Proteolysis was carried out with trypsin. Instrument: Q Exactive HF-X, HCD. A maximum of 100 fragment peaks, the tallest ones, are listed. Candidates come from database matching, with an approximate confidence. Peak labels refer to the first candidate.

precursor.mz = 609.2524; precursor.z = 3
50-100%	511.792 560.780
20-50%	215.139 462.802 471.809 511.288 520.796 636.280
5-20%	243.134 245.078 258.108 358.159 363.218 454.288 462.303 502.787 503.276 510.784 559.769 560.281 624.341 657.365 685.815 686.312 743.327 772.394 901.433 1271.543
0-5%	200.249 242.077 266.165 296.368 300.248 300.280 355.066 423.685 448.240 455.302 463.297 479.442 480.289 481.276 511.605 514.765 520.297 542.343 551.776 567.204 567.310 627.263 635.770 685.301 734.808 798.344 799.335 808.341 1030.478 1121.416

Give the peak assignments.
636.280 y12-H3PO4^2, 215.139 a2, 1271.543 y12-H3PO4, 243.134 b2, 743.327 y14-H3PO4^2, 686.312 y13-H3PO4^2 iso1, 685.815 y13-H3PO4^2, 772.394 y7, 901.433 y8, 657.365 y6, 358.159 b3, 542.343 y5, 1030.478 y9, 455.302 y4, 266.165 y2, 734.808 y13^2

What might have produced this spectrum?
IEDVGS[Phospho]DEEDDSGK[Label:2H(4)]DK[Label:2H(4)] (almost certain)